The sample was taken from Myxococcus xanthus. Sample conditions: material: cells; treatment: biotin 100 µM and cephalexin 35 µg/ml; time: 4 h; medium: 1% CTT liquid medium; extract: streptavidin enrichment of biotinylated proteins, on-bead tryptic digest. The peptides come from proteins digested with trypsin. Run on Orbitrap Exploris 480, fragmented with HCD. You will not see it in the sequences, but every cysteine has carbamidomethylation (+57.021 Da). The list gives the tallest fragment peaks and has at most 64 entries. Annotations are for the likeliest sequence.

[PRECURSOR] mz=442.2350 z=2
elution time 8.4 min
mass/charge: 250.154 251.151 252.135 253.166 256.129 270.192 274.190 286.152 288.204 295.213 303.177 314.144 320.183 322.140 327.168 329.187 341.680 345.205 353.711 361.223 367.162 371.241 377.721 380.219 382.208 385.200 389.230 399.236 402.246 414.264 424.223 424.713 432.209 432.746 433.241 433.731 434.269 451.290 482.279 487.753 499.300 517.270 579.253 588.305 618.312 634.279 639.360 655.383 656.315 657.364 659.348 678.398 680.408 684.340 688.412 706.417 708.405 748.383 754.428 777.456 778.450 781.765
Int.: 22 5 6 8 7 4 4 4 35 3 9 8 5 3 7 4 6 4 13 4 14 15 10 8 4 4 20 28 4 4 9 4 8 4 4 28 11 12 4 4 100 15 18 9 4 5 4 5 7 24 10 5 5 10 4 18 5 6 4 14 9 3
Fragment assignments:
303.177	y2 +QR
402.246	y3 +V
499.300	y4 +P
250.154	y4^2
657.364	y6 +GT
329.187	y6^2
754.428	y7 +P
377.721	y7^2
286.152	y2-17
482.279	y4-17
639.360	y6-18
320.183	y6-18^2
367.162	b4-18
256.129	a3
433.731	prec-17^2
Potential peptides:
1) EPGTPVQR (98%)
Calculated monoisotopic mass: 882.4559 Da; Precursor error: -0.5 ppm; Share of listed intensity explained: 38%; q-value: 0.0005; Source protein: 3-deoxy-manno-octulosonate cytidylyltransferase (kdsB, Q1DDB3); Observed mass: 882.455 Da